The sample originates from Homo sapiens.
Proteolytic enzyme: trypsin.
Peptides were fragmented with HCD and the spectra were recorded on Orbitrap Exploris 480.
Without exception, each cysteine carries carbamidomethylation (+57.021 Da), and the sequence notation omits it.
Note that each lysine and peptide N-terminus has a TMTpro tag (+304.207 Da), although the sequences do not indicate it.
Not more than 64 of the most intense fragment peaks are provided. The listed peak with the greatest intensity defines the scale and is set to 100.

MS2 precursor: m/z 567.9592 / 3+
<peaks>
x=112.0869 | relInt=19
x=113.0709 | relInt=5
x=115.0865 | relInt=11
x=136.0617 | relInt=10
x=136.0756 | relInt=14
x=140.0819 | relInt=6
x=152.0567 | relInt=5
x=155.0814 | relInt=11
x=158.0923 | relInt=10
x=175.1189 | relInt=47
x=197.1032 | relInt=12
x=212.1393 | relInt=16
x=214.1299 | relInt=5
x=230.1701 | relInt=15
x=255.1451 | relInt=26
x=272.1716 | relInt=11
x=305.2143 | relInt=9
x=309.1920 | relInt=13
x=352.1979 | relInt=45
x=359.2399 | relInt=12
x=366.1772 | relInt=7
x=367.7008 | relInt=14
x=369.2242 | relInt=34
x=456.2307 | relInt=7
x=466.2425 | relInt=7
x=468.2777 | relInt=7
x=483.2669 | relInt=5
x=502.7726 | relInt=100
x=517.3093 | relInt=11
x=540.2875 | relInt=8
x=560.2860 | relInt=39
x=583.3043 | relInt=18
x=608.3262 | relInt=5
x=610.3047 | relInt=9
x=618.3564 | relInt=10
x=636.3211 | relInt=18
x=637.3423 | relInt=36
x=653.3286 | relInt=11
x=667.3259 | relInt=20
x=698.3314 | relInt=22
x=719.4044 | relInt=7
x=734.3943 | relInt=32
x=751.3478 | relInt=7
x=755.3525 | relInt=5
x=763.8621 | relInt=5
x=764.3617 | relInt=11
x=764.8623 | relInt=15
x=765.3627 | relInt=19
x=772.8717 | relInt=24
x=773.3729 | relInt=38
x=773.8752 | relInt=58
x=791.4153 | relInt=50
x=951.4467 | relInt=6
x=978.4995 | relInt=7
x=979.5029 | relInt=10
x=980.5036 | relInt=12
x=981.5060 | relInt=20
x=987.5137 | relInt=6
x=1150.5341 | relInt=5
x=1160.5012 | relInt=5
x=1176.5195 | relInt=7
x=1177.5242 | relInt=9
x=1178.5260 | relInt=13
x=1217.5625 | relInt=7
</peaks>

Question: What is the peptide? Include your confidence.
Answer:
1. YDDGRGPPGNPPR | secure, 99%

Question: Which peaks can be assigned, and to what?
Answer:
502.7726  y10++
791.4153  y8+
175.1189  y1+
352.1979  y3-NH3+
560.2860  y11++
637.3423  y6+
369.2242  y3+
734.3943  y7+
255.1451  y2-NH3+
698.3314  b3+
667.3259  b10++
112.0869  imm R-NH3
583.3043  b2+
136.0756  imm Y
367.7008  y7++
155.0814  int GP
272.1716  y2+
158.0923  y1-NH3+
610.3047  b9++
305.2143  cleaved tag
540.2875  y5+
366.1772  int PPGN
456.2307  b5++
468.2777  b1+
466.2425  y4-NH3+
1217.5625  y12-NH3+
951.4467  b6-NH3+
987.5137  y10-NH3+
755.3525  b4+
483.2669  y4+
214.1299  int GR

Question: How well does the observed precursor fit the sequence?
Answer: From the calculated m/z, 567.9591, an error of +0.1 ppm follows.

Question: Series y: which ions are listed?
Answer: y1, y2, y3, y4, y5, y6, y7, y8, y10 and y11.

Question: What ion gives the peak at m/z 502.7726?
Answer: The ion y10++ gives the peak at m/z 502.7726; it corresponds to the last 10 residues (GRGPPGNPPR), charge 2+.